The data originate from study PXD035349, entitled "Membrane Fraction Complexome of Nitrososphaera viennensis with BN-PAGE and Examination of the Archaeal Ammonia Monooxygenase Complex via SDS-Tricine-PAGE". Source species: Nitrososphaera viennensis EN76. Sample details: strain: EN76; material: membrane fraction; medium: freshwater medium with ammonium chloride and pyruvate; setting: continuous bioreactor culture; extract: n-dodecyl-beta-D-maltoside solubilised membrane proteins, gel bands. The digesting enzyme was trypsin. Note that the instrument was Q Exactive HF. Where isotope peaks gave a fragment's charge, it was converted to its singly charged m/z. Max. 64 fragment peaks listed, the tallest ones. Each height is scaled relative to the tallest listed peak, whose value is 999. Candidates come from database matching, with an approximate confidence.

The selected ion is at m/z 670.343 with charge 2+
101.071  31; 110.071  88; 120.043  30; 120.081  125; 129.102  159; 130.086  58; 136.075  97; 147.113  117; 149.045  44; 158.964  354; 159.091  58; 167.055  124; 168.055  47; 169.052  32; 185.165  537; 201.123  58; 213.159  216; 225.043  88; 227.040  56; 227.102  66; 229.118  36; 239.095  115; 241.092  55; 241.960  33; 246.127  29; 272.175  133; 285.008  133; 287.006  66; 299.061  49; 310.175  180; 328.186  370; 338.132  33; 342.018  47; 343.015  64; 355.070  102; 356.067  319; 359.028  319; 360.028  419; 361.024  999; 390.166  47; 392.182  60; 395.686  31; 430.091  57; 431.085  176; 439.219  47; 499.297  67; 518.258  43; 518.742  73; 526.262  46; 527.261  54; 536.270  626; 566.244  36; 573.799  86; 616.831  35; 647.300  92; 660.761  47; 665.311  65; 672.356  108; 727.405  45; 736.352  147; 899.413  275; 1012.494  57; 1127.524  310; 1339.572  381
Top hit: LVDLYAEPEYK [0.99]
Formula: C63H94N12O20; Share of listed intensity explained: 39%; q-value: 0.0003; Protein match: Elongation factor 2 (fusA, A0A060HQK7); Observed mass: 1338.671 Da
Fragment annotation: y1-H2O at 129.102, y1-NH3 at 130.086, immonium Y at 136.075, y1 at 147.113, a2 at 185.165, b2 at 213.159, y2 at 310.175, b3 at 328.186, internal-PEY at 390.166, internal-DLY at 392.182, y3 at 439.219, y4-H2O at 518.258, y4 at 536.270, y5-H2O at 647.300, y5 at 665.311, y6 at 736.352, y7 at 899.413, y8 at 1012.494, y9 at 1127.524